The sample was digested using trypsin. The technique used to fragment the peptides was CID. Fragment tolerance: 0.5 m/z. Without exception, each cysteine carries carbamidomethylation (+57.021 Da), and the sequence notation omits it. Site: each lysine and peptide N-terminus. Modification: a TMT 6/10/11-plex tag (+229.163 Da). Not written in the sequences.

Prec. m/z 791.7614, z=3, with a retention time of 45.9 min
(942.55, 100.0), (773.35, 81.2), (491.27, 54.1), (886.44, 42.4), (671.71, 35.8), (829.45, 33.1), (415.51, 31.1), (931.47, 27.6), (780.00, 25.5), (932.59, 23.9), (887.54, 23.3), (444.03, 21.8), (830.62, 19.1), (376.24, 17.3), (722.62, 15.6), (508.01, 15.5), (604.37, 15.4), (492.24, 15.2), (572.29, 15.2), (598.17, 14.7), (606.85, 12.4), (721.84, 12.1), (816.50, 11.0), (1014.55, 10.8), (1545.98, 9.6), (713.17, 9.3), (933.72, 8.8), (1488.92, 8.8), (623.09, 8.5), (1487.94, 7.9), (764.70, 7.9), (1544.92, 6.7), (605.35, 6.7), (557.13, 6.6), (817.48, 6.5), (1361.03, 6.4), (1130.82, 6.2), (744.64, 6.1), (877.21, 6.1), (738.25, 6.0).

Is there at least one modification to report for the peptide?
No modification to report.

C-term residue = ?
Lysine (K)

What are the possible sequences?
VVGSPFDPTTEQGPQIDK (prob. 0.99)

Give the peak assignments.
376.24,y1
415.51,y5++
444.03,y6++
491.27,y2
492.24,y2 iso1
508.01,y7++
572.29,b4
604.37,y3
605.35,y3 iso1
606.85,b10-H2O++
623.09,y9++
671.71,b11-H2O++
721.84,y11++
744.64,b12++
773.35,b13++
816.50,b6
817.48,b6 iso1
829.45,y5
830.62,y5 iso1
886.44,y6
887.54,y6 iso1
931.47,b7
1014.55,y7
1544.92,b13

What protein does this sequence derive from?
Retinal dehydrogenase 2 (ALDH1A2, O94788), residues 348 to 365.